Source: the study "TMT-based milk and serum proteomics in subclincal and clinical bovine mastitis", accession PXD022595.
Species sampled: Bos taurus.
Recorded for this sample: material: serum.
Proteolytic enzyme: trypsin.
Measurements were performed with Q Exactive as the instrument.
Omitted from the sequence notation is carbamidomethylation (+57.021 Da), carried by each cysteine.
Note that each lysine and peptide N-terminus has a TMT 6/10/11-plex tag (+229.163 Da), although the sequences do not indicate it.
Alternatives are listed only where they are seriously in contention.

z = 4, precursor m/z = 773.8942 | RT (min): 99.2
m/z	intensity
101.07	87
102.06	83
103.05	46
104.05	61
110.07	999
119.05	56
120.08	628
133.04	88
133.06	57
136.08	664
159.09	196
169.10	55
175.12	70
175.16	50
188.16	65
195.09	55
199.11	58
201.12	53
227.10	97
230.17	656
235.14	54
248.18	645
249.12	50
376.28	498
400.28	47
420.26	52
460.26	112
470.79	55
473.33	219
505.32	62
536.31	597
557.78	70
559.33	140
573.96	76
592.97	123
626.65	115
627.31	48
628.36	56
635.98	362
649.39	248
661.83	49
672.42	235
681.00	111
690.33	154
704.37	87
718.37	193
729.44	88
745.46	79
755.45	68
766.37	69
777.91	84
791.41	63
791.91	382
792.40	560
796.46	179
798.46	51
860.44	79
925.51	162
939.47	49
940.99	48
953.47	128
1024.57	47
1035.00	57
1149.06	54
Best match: WNFDNRPYIFHGEYVEFLCK, probability 99%
Modifications: only the fixed ones
Elemental formula: C141[13C]8H208N32[15N]2O36S
Matched intensity: 63%
Bond coverage: 12 of 19
Protein: Coagulation factor XIII B chain (F13B, Q2TBQ1)
Species: Bos taurus
Order not fixed by the main ion series: W1-Y8
Peak labels:
101.07	87	?
102.06	83	immonium E
103.05	46	?
104.05	61	?
110.07	999	immonium H
119.05	56	?
120.08	628	immonium F
133.04	88	immonium C(cam)
133.06	57	?
136.08	664	immonium Y
159.09	196	immonium W
169.10	55	?
175.12	70	?
175.16	50	?
188.16	65	?
195.09	55	internal HG
199.11	58	?
201.12	53	?
227.10	97	?
230.17	656	intact tag
235.14	54	?
248.18	645	?
249.12	50	?
376.28	498	y1
400.28	47	?
420.26	52	?
460.26	112	?
470.79	55	?
473.33	219	?
505.32	62	?
536.31	597	y2
557.78	70	?
559.33	140	?
573.96	76	b11+++
592.97	123	b12+++
626.65	115	?
627.31	48	?
628.36	56	?
635.98	362	b13+++
649.39	248	y3
661.83	49	b8++
672.42	235	?
681.00	111	?
690.33	154	b14+++
704.37	87	?
718.37	193	b9++
729.44	88	?
745.46	79	?
755.45	68	?
766.37	69	b16+++
777.91	84	?
791.41	63	?
791.91	382	b10++
792.40	560	?
796.46	179	y4
798.46	51	?
860.44	79	b11++
925.51	162	y5
939.47	49	?
940.99	48	?
953.47	128	b13++
1024.57	47	y6
1035.00	57	b14++
1149.06	54	b16++